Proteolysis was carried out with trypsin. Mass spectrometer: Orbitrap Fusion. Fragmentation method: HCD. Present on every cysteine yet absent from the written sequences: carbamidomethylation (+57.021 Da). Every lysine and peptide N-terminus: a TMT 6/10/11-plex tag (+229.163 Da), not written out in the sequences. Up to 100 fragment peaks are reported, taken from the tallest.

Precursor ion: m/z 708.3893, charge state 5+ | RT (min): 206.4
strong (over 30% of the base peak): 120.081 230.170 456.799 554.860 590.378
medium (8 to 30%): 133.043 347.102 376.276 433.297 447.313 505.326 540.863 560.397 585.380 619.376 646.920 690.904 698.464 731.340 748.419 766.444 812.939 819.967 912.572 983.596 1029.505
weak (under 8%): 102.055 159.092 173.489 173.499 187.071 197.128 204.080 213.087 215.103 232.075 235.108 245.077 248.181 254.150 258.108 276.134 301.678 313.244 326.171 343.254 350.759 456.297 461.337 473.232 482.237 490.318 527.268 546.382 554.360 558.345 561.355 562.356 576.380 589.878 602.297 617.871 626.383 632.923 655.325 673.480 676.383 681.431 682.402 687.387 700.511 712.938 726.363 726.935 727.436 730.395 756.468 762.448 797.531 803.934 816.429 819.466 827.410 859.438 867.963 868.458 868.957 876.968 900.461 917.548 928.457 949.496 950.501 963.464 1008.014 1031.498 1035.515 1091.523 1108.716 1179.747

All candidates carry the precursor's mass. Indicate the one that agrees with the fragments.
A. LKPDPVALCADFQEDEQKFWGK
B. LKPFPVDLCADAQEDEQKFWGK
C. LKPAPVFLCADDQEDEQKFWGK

Choose A, LKPDPVALCADFQEDEQKFWGK. Matched ions (b and y): 25 for A, 13 for B and 13 for C.

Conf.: confident
Annotation:
E immonium	102.055
F immonium	120.081
C(cam) immonium	133.043
W immonium	159.092
internal-AD	187.071
internal-PV	197.128
internal-CA-CO	204.080
internal-PD	213.087
tag ion	230.170
internal-CA	232.075
internal-ED	245.077
internal-QE	258.108
internal-FQ	276.134
y3-NH3++	301.678
b1	343.254
internal-CAD	347.102
b2++	350.759
y1	376.276
y2	433.297
b4++	456.799
b5++	505.326
b6++	554.860
y5++	562.356
b7++	590.378
y6-NH3++	617.871
y3	619.376
y6++	626.383
b8++	646.920
y7++	690.904
b2	700.511
b9++	726.935
b9++ isotope	727.436
internal-DEQK	730.395
y8++	748.419
b10++	762.448
y4	766.444
y9-H2O++	803.934
y9++	812.939
internal-QKFW	819.466
b11++	819.967
y10-H2O++	867.963
y10-NH3++	868.458
y10-NH3++ isotope	868.957
y10++	876.968
y11++	950.501
y12++	1008.014
b6	1108.716
b7	1179.747
Probable co-eluting peptide: IIEIVDAITTTAQSHQR, 3+, precursor 709.06. Ions: y4 527.268, b3 585.380, y5 655.325, b4 698.464, y6 726.363, b5 797.531, y7 827.410, y8 928.457, b7 983.596, y9 1029.505